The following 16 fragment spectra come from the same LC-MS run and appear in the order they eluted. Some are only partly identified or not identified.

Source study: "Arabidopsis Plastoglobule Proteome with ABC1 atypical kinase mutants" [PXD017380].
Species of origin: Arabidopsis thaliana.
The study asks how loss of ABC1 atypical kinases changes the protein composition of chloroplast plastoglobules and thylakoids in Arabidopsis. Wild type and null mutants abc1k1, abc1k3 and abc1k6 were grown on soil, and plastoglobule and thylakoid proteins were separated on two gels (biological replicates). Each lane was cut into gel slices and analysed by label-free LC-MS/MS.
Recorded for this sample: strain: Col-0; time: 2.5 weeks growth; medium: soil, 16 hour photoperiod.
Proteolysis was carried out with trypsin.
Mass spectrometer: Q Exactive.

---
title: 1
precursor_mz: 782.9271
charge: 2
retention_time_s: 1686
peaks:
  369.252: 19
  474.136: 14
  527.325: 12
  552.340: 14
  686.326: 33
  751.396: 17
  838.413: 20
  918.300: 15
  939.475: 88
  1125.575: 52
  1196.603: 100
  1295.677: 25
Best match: AVVVASVTSTSTVESK 90%
Modifications: none; Precursor mass error: +2.6 ppm; Intensity explained: 81%; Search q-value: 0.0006
Assigned peaks:
751.396	y7
838.413	y8 +S
939.475	y9 +T
1125.575	y11 +SV
1196.603	y12 +A
1295.677	y13 +V
369.252	b4
527.325	b6 +AS

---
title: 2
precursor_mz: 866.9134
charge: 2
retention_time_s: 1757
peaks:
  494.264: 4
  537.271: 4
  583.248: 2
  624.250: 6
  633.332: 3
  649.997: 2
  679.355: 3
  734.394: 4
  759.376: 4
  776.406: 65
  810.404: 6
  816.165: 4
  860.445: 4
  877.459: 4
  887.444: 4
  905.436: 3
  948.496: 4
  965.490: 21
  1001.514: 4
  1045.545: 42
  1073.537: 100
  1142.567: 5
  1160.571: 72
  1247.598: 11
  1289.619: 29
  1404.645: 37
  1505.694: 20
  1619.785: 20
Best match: LNTDES[+27.9949]PATPGQYGVR 70% / LNTDESPAT[+27.9949]PGQYGVR 15%
Same sequence; the site is what is uncertain.
Assigned peaks (first sequence):
679.355	y6
776.406	y7 +P
877.459	y8 +T
948.496	y9 +A
1045.545	y10 +P
1160.571	y11 +S[+27.9949]
1289.619	y12 +E
1404.645	y13 +D
1505.694	y14 +T
759.376	y7-NH3
1142.567	y11-H2O

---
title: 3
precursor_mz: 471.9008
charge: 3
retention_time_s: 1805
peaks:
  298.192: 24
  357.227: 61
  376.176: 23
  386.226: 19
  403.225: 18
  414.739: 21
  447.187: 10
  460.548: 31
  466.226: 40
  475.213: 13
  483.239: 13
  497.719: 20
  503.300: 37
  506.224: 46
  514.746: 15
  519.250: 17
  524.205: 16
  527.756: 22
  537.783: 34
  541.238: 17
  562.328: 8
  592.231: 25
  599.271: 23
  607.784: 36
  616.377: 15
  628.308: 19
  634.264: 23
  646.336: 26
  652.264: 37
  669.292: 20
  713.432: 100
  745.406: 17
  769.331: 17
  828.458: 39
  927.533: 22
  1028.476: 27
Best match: KAWPYVQNDLR with an aluminium ion in place of three protons (+23.958 Da) (unlocalised) 90%
Assigned peaks:
541.238	y4
669.292	y5 +Q
1028.476	y8 +PYV
514.746	y8++
607.784	y9++ +W
386.226	b3 +KAW
646.336	b5 +PY
745.406	b6 +V
524.205	y4-NH3
652.264	y5-NH3
376.176	y6-NH3++
506.224	y8-NH3++
599.271	y9-NH3++
466.226	p-NH3+++

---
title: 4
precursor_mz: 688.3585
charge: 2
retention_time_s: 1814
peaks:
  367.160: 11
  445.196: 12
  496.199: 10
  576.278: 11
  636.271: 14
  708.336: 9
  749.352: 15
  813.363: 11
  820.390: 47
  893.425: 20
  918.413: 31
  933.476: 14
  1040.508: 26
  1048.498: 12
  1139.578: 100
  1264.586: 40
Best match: HVVFGQVIEGM[+31.9898]K 40%
Assigned peaks:
367.160	y3 +GM[+31.9898]K
496.199	y4 +E
893.425	y8
1040.508	y9 +F
1139.578	y10 +V

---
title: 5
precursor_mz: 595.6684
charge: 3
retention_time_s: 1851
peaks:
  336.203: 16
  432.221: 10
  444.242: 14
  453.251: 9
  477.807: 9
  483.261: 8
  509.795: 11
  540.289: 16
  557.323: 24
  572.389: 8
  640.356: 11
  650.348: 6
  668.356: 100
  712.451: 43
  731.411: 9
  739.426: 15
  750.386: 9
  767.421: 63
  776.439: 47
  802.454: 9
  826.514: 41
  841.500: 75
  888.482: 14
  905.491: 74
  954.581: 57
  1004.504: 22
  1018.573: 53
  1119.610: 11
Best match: HVVFGQVIEGM[+15.9949]K[+57.0215]LVR 70%
Assigned peaks:
572.389	y4
776.439	y6 +GM[+15.9949]
905.491	y7 +E
453.251	y7++
1018.573	y8 +I
509.795	y8++
336.203	b3 +HVV
540.289	b5 +FG
668.356	b6 +Q
767.421	b7 +V
712.451	y6-CH4SO
444.242	y7-H2O++
954.581	y8-CH4SO
650.348	b6-H2O
750.386	b7-NH3
640.356	a6
739.426	a7

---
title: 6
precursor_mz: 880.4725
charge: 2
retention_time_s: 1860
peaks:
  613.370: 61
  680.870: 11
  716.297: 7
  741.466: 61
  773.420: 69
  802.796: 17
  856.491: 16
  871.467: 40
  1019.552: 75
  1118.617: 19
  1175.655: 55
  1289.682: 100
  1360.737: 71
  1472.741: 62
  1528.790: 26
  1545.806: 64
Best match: TIGQANGVYDKPLDLR 99%
Modifications: none; Precursor mass error: +2.3 ppm; Intensity explained: 97%; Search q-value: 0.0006
Assigned peaks:
613.370	y5
741.466	y6 +K
856.491	y7 +D
1019.552	y8 +Y
1118.617	y9 +V
1175.655	y10 +G
1289.682	y11 +N
1360.737	y12 +A
680.870	y12++
1545.806	y14 +GQ
773.420	y14++
1472.741	b14
1528.790	y14-NH3
871.467	p-H2O++

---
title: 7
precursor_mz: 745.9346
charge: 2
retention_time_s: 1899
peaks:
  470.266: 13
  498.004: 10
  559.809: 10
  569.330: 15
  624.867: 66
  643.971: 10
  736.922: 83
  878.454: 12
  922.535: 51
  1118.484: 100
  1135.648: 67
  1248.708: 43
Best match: EIINVK[+57.0215]SFIDKK 20% / EIINVKSFIDK[+57.0215]K 15%
Same sequence; the site is what is uncertain.
Assigned peaks (first sequence):
922.535	y7
1135.648	y9 +NV
1248.708	y10 +I
624.867	y10++
470.266	b4
569.330	b5 +V
559.809	y9-NH3++
736.922	p-H2O++

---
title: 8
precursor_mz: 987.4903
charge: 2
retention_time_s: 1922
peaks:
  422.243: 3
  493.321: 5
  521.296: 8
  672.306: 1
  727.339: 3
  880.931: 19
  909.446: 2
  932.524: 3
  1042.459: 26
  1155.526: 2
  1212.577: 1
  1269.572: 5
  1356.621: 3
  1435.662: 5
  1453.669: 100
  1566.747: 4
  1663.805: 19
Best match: VGGPPLPSGGLPGTDNSD[-18.0106]QAR 65% / VGGPPLPSGGLPGTDNS[-18.0106]DQAR 10% / VGGPPLPSGGLPGTD[-18.0106]NSDQAR 10%
Same sequence; the site is what is uncertain.
Assigned peaks (first sequence):
672.306	y6
1042.459	y10
1155.526	y11 +L
1212.577	y12 +G
1269.572	y13 +G
1356.621	y14 +S
1453.669	y15 +P
727.339	y15++
1566.747	y16 +L
1663.805	y17 +P
880.931	y18++ +P
909.446	y19++ +G
932.524	b11
1435.662	y15-H2O

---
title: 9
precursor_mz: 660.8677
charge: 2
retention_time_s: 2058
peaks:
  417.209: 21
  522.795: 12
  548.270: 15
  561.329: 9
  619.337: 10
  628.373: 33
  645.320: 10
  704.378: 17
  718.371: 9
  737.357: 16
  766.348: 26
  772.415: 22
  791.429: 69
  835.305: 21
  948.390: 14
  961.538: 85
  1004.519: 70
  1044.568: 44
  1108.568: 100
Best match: IVM[+15.9949]GLFGEVVP[+15.9949]K 25%
Assigned peaks:
791.429	y7
961.538	y9 +GL
1108.568	y10 +M[+15.9949]
417.209	b4
1044.568	y10-CH4SO

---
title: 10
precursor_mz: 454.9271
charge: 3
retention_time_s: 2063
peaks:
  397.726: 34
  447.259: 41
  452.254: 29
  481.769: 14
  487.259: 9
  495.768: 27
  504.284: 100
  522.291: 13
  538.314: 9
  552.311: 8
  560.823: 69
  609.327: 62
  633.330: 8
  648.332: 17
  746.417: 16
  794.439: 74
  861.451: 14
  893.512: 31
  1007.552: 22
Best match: EIINVK[+57.0215]SFIDK 90%
Modifications: carbamidomethylation on K6; Precursor mass error: +2.9 ppm; Intensity explained: 86%; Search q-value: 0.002
Assigned peaks:
522.291	y4
609.327	y5 +S
794.439	y6 +K[+57.0215]
397.726	y6++
893.512	y7 +V
447.259	y7++
1007.552	y8 +N
504.284	y8++
560.823	y9++ +I
495.768	y8-NH3++
452.254	b4-H2O
552.311	b5-NH3

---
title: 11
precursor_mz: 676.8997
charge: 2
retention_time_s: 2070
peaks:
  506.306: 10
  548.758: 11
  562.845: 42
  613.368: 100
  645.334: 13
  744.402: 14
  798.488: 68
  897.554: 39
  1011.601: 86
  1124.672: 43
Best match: DIINVK[+57.0215]PLIDR 75%
Assigned peaks:
613.368	y5
798.488	y6 +K[+57.0215]
897.554	y7 +V
1011.601	y8 +N
506.306	y8++
1124.672	y9 +I
562.845	y9++

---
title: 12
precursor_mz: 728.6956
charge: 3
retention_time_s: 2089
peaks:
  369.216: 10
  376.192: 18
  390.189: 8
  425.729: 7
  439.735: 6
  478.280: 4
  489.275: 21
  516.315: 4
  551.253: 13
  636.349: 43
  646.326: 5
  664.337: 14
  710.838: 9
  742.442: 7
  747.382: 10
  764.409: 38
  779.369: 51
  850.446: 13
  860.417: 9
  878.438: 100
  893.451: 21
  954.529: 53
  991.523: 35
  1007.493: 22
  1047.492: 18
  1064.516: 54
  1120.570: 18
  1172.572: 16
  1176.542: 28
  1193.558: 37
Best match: IGNNEPSELAIH[+15.9949]ENAYGLAR 25% / IGNNEP[+15.9949]SELAIHENAYGLAR 10%
Same sequence; the site is what is uncertain.
Assigned peaks (first sequence):
764.409	y7
893.451	y8 +E
1007.493	y18++
646.326	b12++
710.838	b13++ +E
747.382	y7-NH3
1120.570	b11-H2O

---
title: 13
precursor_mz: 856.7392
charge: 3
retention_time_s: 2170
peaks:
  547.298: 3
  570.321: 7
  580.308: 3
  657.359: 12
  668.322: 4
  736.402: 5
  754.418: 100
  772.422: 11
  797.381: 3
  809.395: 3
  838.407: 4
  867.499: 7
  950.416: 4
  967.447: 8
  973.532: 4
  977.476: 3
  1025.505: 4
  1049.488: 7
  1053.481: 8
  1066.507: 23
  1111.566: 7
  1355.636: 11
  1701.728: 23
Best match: NNAGYPHNVVFDEDEIPSGVD[-18.0106]VAK 35%
Assigned peaks:
570.321	y6
657.359	y7 +S
754.418	y8 +P
867.499	y9 +I
1111.566	y11 +DE
1355.636	y13 +DE
967.447	b9
1066.507	b10 +V
1701.728	b15
736.402	y8-H2O
950.416	b9-NH3
1049.488	b10-NH3
547.298	int PHNVV

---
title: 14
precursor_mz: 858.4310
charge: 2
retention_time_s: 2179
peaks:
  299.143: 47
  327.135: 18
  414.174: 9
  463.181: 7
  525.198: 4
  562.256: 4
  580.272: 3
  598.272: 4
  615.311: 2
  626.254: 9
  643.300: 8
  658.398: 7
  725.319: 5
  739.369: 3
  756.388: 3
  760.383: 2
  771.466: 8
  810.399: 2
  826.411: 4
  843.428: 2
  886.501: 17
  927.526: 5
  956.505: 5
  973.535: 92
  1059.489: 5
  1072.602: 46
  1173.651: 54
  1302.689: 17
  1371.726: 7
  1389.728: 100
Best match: YYSETVSS[+27.9949]LNNVLAK 90%
Modifications: formylation on S8; Precursor mass error: +3.5 ppm; Intensity explained: 84%; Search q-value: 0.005
Assigned peaks:
886.501	y8
973.535	y9 +S
1072.602	y10 +V
1173.651	y11 +T
1302.689	y12 +E
1389.728	y13 +S
327.135	b2 +YY
956.505	y9-NH3
1371.726	y13-H2O
525.198	b4-H2O
626.254	b5-H2O
725.319	b6-H2O
299.143	a2

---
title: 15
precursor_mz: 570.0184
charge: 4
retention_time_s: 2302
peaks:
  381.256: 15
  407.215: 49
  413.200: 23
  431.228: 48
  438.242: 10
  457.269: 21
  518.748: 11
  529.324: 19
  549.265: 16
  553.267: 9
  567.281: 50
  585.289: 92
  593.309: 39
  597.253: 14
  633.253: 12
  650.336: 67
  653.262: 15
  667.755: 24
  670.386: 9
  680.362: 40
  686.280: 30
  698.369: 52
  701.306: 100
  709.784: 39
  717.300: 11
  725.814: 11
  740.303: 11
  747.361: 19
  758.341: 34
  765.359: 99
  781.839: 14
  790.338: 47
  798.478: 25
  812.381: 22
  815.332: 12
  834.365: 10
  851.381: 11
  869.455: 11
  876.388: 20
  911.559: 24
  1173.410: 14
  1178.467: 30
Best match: LTESPGLINSSPYEDGWM[+15.9949]IK with an aluminium ion in place of three protons (+23.958 Da) (unlocalised) 30% / LTESPGLINSSPYEDGW[+15.9949]MIK and an aluminium ion in place of three protons (+23.958 Da), position not fixed by the fragments 10%
Same sequence; the site is what is uncertain.
Assigned peaks (first sequence):
593.309	y4
650.336	y5 +G
765.359	y6 +D
1178.467	y9 +PYE[+23.9581]
633.253	y10++ +S
790.338	y13++ +INS
585.289	b6
698.369	b7 +L
747.361	y6-H2O
758.341	y13-CH4SO++
781.839	y13-NH3++
413.200	b4-H2O
567.281	b6-H2O
680.362	b7-H2O

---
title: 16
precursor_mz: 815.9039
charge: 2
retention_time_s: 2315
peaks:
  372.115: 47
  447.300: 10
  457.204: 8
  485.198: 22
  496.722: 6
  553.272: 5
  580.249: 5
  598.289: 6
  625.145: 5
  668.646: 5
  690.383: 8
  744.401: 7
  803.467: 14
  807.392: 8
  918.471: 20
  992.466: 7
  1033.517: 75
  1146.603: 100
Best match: [+27.9949]-GDGNILDDLNEATKK 90%
Modifications: formylation on the N-terminus; Precursor mass error: +5.3 ppm; Intensity explained: 89%; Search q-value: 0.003
Assigned peaks:
447.300	y4
690.383	y6 +NE
803.467	y7 +L
918.471	y8 +D
1033.517	y9 +D
1146.603	y10 +L
372.115	b4
485.198	b5 +I
598.289	b6 +L
457.204	a5
807.392	p-NH3++